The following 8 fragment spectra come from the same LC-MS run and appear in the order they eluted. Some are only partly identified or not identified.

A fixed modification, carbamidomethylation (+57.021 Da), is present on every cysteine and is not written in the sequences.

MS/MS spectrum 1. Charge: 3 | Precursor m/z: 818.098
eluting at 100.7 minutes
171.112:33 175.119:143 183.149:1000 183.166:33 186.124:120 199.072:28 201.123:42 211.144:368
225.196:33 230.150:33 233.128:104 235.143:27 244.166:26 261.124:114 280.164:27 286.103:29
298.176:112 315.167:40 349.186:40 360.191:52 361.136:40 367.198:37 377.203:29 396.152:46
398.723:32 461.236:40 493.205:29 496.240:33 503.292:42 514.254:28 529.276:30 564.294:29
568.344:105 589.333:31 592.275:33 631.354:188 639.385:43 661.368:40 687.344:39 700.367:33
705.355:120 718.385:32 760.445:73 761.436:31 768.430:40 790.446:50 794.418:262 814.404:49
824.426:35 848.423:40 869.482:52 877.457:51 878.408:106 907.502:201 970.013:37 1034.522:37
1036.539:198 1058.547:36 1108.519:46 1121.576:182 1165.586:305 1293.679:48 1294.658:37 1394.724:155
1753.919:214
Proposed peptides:
#1 [Delta:H(2)C(2)]-ALSSEGKPYVTKEELYQNLTR, highly likely, 85%
#2 something else, less likely, 15%
Theoretical neutral mass: 2451.2646 Da; Observed mass: 2451.272 Da; Order taken from the database: A1-L2, G6-K7, P8-V10, N18-T20
Fragment assignments: 175.119 = y1, 183.149 = a2, 186.124 = y3-H2O++, 201.123 = internal LS, 211.144 = b2, 230.150 = internal TK, 233.128 = internal PY-CO, 261.124 = internal PY, 280.164 = b3-H2O, 298.176 = b3, 315.167 = internal EGK, 360.191 = internal PYV, 361.136 = internal SSEG, 367.198 = b4-H2O, 461.236 = internal PYVT, 496.240 = b5-H2O, 503.292 = y4, 514.254 = b5, 589.333 = internal PYVTK, 631.354 = y5, 700.367 = b13-NH3++, 794.418 = y6, 877.457 = y14++, 907.502 = y7, 970.013 = y16++, 1034.522 = y17++, 1036.539 = y8, 1058.547 = b10, 1121.576 = y19++, 1165.586 = y9, 1293.679 = y10, 1394.724 = y11, 1753.919 = y14

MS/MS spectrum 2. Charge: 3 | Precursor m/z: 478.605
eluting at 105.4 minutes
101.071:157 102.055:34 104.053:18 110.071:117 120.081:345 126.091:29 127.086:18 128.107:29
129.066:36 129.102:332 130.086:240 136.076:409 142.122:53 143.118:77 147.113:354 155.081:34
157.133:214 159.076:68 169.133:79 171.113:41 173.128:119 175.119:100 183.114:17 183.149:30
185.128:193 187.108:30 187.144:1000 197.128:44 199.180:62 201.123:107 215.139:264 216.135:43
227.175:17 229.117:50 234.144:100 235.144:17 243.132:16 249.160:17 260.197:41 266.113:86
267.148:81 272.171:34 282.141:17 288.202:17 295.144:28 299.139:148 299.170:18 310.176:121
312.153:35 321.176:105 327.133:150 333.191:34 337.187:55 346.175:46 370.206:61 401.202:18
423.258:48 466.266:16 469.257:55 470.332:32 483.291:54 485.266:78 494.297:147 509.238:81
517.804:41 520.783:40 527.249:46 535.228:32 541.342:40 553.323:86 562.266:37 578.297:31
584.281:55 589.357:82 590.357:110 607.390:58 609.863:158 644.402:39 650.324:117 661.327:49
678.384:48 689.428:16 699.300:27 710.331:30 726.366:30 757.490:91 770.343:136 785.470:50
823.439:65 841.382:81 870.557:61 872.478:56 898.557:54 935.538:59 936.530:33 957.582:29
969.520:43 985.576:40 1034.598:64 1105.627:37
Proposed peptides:
#1 [Acetyl]-KQALQDTLALYK, highly likely, 85%
#2 something else, less likely, 15%
Theoretical neutral mass: 1432.7926 Da; Observed mass: 1432.793 Da; Order taken from the database: Q5-D6
Fragment assignments: 101.071 = imm Q, 129.102 = y1-H2O, 130.086 = y1-NH3, 136.076 = imm Y, 143.118 = a1, 147.113 = y1, 171.113 = b1, 282.141 = b2-NH3, 299.170 = b2, 310.176 = y2, 370.206 = b3, 401.202 = internal DTLA, 423.258 = y3, 466.266 = b4-NH3, 483.291 = b4, 494.297 = y4, 590.357 = y5-NH3, 607.390 = y5, 726.366 = b6

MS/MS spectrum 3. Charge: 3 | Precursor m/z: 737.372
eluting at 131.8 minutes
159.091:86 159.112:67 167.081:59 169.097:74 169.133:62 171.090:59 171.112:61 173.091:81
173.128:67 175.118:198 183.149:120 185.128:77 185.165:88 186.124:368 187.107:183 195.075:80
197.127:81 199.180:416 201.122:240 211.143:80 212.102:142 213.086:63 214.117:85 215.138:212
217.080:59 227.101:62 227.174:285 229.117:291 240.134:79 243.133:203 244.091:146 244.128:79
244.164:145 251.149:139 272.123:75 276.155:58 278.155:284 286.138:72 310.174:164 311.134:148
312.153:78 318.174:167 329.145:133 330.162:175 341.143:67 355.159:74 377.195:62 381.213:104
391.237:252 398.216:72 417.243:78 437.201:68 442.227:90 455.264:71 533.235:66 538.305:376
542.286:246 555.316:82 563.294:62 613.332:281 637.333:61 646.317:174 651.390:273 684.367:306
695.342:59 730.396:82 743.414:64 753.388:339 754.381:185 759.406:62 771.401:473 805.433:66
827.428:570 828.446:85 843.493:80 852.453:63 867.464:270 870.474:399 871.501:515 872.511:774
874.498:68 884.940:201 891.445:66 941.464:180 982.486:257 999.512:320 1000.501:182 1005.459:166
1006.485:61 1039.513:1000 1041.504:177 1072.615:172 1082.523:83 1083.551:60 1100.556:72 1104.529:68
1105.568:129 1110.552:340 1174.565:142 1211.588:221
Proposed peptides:
#1 KN[Deamidated]GQLAASVETAGDSELFLMK, almost certain, 98%
Theoretical neutral mass: 2209.0936 Da; Observed mass: 2209.094 Da; Order taken from the database: G3-Q4, S15-E16, M20-K21
Fragment assignments: 227.101 = b2-NH3, 244.091 = internal AGD, 244.128 = b2, 278.155 = y2, 377.195 = b8-H2O++, 391.237 = y3, 538.305 = y4, 542.286 = b5, 613.332 = b6, 651.390 = y5, 684.367 = b7, 753.388 = b8-H2O, 754.381 = b8-NH3, 771.401 = b8, 852.453 = b9-H2O, 867.464 = y7, 870.474 = b9, 891.445 = y17++, 982.486 = y8, 999.512 = b10, 1039.513 = y9, 1041.504 = y20++, 1100.556 = b11, 1110.552 = y10, 1211.588 = y11

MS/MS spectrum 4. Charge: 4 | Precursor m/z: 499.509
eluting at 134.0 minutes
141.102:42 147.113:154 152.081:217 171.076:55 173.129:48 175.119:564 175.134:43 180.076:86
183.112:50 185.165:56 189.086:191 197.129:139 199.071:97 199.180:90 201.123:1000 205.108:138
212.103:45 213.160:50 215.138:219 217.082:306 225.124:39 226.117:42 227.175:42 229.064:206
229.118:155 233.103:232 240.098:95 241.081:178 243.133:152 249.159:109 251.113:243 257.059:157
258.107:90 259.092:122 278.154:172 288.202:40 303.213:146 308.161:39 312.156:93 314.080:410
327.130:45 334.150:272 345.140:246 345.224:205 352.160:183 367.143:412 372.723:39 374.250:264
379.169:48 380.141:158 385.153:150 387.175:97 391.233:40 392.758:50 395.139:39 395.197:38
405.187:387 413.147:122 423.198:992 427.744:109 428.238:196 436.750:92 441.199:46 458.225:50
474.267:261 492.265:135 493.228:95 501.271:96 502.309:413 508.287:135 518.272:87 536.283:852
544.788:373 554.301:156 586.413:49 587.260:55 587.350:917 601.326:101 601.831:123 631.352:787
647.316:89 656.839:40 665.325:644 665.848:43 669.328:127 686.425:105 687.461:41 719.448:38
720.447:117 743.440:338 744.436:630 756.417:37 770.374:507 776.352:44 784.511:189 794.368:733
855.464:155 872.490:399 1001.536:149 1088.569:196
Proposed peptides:
#1 [Acetyl]-HATALEELSEQLEQAKR, highly likely, 90%
Theoretical neutral mass: 1994.0069 Da; Observed mass: 1994.007 Da; Order taken from the database: none
Fragment assignments: 152.081 = a1, 173.129 = internal LS-CO, 175.119 = y1, 180.076 = b1, 183.112 = internal LS-H2O, 189.086 = internal SE-CO, 199.071 = internal SE-H2O, 201.123 = internal LS, 212.103 = b4++, 215.138 = internal LE-CO, 217.082 = internal SE, 225.124 = internal LE-H2O, 233.103 = b2-H2O, 240.098 = internal EQ-H2O, 241.081 = internal EE-H2O, 243.133 = internal LE, 251.113 = b2, 258.107 = internal EQ, 259.092 = internal EE, 303.213 = y2, 327.130 = internal SEQ-H2O, 334.150 = b3-H2O, 345.140 = internal SEQ, 352.160 = b3, 372.723 = y6++, 374.250 = y3, 405.187 = b4-H2O, 423.198 = b4, 427.744 = y7-H2O++, 428.238 = y7-NH3++, 436.750 = y7++, 458.225 = internal LSEQ, 492.265 = y8-H2O++, 501.271 = y8++, 502.309 = y4, 508.287 = a5, 518.272 = b5-H2O, 536.283 = b5, 544.788 = y9++, 601.326 = y10++, 601.831 = y10++ isotope, 631.352 = y5, 647.316 = b6-H2O, 656.839 = y11-H2O++, 665.325 = b6, 665.848 = y11++, 744.436 = y6, 776.352 = b7-H2O, 794.368 = b7, 855.464 = y7-NH3, 872.490 = y7, 1001.536 = y8, 1088.569 = y9

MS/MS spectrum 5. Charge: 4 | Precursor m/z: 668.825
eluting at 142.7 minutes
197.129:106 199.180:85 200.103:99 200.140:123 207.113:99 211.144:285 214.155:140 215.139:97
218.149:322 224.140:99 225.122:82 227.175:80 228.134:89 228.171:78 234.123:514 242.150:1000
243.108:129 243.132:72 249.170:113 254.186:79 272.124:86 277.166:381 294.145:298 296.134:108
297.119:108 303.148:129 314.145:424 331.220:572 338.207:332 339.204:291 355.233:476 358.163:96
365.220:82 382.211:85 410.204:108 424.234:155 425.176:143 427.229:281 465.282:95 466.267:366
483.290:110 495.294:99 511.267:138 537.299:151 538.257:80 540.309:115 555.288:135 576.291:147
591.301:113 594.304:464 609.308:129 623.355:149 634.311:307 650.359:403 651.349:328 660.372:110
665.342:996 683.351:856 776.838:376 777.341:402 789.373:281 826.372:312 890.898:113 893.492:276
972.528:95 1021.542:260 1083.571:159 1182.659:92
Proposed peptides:
#1 [Delta:H(2)C(2)]-IHFSTAPIQVFSTYSNEDYDRR, about even, 40%
#2 something else, about even, 60%
Observed mass: 2671.271 Da
Fragment assignments: 249.170 = a2, 277.166 = b2, 331.220 = y2, 339.204 = internal PIQ, 424.234 = b3, 511.267 = b4, 591.301 = y4-H2O, 594.304 = b5-H2O, 609.308 = y4, 665.342 = b6-H2O, 683.351 = b6, 776.838 = y12++, 777.341 = y12++ isotope, 826.372 = y13++, 893.492 = b8, 1021.542 = b9

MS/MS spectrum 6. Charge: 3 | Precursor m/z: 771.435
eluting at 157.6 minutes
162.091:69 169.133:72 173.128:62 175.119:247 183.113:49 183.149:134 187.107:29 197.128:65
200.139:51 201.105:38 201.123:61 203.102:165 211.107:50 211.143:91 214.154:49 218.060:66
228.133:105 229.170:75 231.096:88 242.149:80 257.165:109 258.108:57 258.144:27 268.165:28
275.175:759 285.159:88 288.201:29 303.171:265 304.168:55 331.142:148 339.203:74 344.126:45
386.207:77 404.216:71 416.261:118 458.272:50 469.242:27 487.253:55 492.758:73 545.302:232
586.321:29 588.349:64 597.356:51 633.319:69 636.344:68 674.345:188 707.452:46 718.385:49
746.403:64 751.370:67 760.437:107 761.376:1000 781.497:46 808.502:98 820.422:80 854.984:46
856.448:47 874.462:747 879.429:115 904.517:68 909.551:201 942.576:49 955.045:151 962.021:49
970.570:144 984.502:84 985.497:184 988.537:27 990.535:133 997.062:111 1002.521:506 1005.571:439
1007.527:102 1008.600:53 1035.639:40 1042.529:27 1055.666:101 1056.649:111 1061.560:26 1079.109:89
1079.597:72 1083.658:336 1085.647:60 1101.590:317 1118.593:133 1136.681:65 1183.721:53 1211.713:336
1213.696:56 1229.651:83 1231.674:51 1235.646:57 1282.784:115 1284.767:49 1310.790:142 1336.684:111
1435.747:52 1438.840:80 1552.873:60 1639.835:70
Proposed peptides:
#1 [Acetyl]-LFTTVRPLIQVQLSEEQIR, more likely than not, 75%
#2 something else, less likely, 25%
Observed mass: 2311.283 Da
Fragment assignments: 173.128 = internal TV-CO, 175.119 = y1, 183.113 = internal TV-H2O, 183.149 = internal PL-CO, 200.139 = internal QV-CO, 201.123 = internal TV, 203.102 = internal TT, 211.143 = internal PL, 214.154 = internal IQ-CO, 228.133 = internal QV, 242.149 = internal IQ, 258.108 = internal EQ, 275.175 = a2, 285.159 = b2-H2O, 288.201 = y2, 303.171 = b2, 386.207 = b3-H2O, 404.216 = b3, 416.261 = y3, 458.272 = internal TTVR, 487.253 = b4-H2O, 492.758 = y8-H2O++, 545.302 = y4, 586.321 = b5-H2O, 597.356 = b10-H2O++, 674.345 = y5, 760.437 = b6, 761.376 = y6, 854.984 = y14++, 856.448 = y7-H2O, 874.462 = y7, 904.517 = y15++, 942.576 = a8, 955.045 = y16++, 970.570 = b8, 984.502 = y8-H2O, 985.497 = y8-NH3, 997.062 = y17-NH3++, 1002.521 = y8, 1005.571 = y17++, 1055.666 = a9, 1079.109 = y18++, 1083.658 = b9, 1101.590 = y9, 1183.721 = a10, 1211.713 = b10, 1229.651 = y10, 1282.784 = a11, 1310.790 = b11, 1438.840 = b12, 1552.873 = y13

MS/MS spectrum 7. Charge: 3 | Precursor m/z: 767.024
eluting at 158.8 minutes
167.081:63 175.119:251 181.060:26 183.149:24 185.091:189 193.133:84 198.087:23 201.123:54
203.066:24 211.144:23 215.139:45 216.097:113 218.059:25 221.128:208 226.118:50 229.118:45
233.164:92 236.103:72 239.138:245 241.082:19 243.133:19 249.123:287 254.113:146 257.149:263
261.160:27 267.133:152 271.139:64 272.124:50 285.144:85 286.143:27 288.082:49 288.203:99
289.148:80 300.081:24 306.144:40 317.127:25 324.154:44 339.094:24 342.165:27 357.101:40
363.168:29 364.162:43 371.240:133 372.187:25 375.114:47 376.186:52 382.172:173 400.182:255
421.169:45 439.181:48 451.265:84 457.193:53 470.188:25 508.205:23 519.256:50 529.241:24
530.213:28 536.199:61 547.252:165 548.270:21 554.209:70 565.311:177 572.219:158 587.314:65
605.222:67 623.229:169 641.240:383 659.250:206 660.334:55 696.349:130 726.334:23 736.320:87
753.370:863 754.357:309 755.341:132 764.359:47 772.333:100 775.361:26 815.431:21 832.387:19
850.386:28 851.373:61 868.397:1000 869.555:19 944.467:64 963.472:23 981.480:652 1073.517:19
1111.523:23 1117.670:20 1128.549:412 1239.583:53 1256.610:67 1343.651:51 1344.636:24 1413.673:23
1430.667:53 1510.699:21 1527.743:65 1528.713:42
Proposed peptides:
#1 [Acetyl]-ELGDDSLPSSQFLDGMNYLR, more likely than not, 75%
#2 something else, less likely, 25%
Observed mass: 2298.050 Da
Fragment assignments: 167.081 = internal PS-H2O, 175.119 = y1, 183.149 = internal LP-CO, 185.091 = internal PS, 198.087 = internal SQ-H2O, 201.123 = internal SL, 203.066 = internal DS, 211.144 = internal LP, 216.097 = internal SQ, 229.118 = internal LD, 233.164 = internal FL-CO, 254.113 = internal PSS-H2O, 257.149 = a2, 261.160 = internal FL, 267.133 = b2-H2O, 272.124 = internal PSS, 285.144 = b2, 288.082 = internal GDD, 288.203 = y2, 324.154 = b3-H2O, 342.165 = b3, 363.168 = internal SQF, 375.114 = internal GDDS, 376.186 = internal FLD, 400.182 = internal PSSQ, 439.181 = b4-H2O, 451.265 = y3, 457.193 = b4, 547.252 = internal PSSQF, 554.209 = b5-H2O, 565.311 = y4, 572.219 = b5, 641.240 = b6-H2O, 659.250 = b6, 660.334 = internal PSSQFL, 696.349 = y5, 753.370 = y6, 764.359 = y13++, 772.333 = b7, 850.386 = y7-H2O, 851.373 = b8-H2O, 868.397 = y7, 963.472 = y8-H2O, 981.480 = y8, 1111.523 = y9-NH3, 1128.549 = y9, 1239.583 = y10-NH3, 1256.610 = y10, 1343.651 = y11, 1430.667 = y12, 1510.699 = y13-NH3

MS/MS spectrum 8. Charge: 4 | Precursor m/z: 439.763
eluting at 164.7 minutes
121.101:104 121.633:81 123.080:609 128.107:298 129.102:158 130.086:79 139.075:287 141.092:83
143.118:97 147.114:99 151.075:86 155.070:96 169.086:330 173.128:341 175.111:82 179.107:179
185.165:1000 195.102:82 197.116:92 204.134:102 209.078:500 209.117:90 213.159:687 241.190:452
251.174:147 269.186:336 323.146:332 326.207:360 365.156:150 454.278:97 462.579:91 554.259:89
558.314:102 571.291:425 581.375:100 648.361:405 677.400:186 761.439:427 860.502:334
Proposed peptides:
#1 [Acetyl]-LLGNMIVIVLGHHLGK, highly likely, 85%
#2 something else, less likely, 15%
Theoretical neutral mass: 1755.0229 Da; Observed mass: 1755.023 Da; Order taken from the database: L1-L2, N4-M5, I6-I8, G11-H12, H13-L14
Fragment assignments: 128.107 = a1, 129.102 = y1-H2O, 130.086 = y1-NH3, 147.114 = y1, 204.134 = y2, 241.190 = a2, 251.174 = b2-H2O, 269.186 = b2, 326.207 = b3, 454.278 = y4, 554.259 = b5-NH3, 571.291 = b5, 648.361 = y6, 761.439 = y7, 860.502 = y8

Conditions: The sample is from Mus musculus. Cleaved with trypsin. The mass spectrometer used for acquisition was Q Exactive Plus.